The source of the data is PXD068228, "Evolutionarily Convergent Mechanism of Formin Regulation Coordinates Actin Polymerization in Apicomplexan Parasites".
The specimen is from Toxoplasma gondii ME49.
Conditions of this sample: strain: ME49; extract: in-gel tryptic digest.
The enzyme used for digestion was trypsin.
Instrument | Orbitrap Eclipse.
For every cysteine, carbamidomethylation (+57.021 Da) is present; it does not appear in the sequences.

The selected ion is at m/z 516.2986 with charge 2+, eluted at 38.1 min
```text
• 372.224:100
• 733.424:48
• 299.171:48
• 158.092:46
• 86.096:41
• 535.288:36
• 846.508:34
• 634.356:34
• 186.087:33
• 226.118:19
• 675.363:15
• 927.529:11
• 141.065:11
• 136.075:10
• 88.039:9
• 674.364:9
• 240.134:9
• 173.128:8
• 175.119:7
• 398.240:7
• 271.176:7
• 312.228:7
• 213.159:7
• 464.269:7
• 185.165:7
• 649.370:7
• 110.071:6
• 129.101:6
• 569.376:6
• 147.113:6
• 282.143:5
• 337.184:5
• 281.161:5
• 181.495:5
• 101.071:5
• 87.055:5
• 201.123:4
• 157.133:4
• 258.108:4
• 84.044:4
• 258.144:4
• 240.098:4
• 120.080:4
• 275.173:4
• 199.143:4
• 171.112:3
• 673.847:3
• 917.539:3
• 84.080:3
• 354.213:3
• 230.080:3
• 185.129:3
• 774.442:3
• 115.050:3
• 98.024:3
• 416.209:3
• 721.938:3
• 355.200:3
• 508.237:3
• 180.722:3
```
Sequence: NALVVYPQK (very high, 99%)
Calculated mass: 1030.5811 Da
Precursor mass error: +1.5 ppm
Intensity explained: 77%
Backbone bonds with an ion: 8 of 8
Taxon: Toxoplasma gondii
Measured neutral mass: 1030.583 Da
Identified fragments: 147.11 y1 | 275.17 y2 | 372.22 y3 | 535.29 y4 | 634.36 y5 | 733.42 y6 | 846.51 y7 | 917.54 y8 | 186.09 b2 | 299.17 b3 | 398.24 b4 | 129.10 y1-H2O | 258.14 y2-NH3 | 354.21 y3-H2O | 355.20 y3-NH3 | 281.16 b3-H2O | 282.14 b3-NH3 | 87.06 a1 | 158.09 a2 | 271.18 a3 | 157.13 internal AL-CO | 185.13 internal AL | 185.17 internal LV-CO | 199.14 internal VV | 213.16 internal LV | 226.12 internal PQ | 312.23 internal LVV | 84.04 imm(Q-NH3) | 84.08 imm(K-NH3) | 86.10 imm(L/I) | 101.07 imm(Q) | 136.08 imm(Y)